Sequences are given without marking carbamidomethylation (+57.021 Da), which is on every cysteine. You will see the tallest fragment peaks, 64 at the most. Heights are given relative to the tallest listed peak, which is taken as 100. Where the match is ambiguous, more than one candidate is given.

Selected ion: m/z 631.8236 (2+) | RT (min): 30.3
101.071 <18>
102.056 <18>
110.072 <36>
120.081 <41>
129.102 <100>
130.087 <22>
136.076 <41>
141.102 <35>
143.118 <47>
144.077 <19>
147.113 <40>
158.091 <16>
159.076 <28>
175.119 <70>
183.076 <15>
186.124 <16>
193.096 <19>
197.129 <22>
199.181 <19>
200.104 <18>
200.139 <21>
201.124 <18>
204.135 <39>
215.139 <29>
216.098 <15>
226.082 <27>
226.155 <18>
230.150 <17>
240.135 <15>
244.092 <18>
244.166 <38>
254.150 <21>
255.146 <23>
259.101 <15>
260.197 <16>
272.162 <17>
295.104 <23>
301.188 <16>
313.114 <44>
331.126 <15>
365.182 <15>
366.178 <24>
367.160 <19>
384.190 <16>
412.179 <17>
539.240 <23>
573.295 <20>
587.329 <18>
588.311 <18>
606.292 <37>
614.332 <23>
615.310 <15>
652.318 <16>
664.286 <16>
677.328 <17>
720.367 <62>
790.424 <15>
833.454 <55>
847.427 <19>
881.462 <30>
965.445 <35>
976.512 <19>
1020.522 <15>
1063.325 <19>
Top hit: ENSVIFNNTPK
Match probability: 0.99
Mods: none
Monoisotopic mass: 1261.6303 Da
Share of listed intensity explained: 33%
Backbone bonds with an ion: 7 of 10
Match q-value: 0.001
Source protein: Dimethylaniline monooxygenase [N-oxide-forming] (FMO1, A0A3Q2H2F7)
Protein positions: 308-318
Organism: Equus caballus
Measured neutral mass: 1261.633 Da
Fragment matches: y1-H2O at 129.102 | y6 at 720.367 | y7 at 833.454 | b3-H2O at 313.114 | imm F at 120.081 | y1 at 147.113 | y2 at 244.166 | b2-H2O at 226.082 | y1-NH3 at 130.087 | y5 at 573.295 | y2-H2O at 226.155 | a1 at 102.056 | b2 at 244.092 | b4-H2O at 412.179 | a2 at 216.098 | b3 at 331.126

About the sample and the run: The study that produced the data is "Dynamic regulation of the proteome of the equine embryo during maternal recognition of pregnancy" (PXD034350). The sample originates from Equus caballus. The study examines how the proteome and transcriptome of the equine embryo change during maternal recognition of pregnancy. Embryos were collected by uterine flushing from mares on days 10 to 13 after ovulation, and proteins were compared mainly between small (≤5 mm) and large (≥7 mm) embryos. Experimental condition: material: embryo (conceptus). The peptides come from proteins digested with trypsin. Instrument: Q Exactive HF; fragmentation: HCD.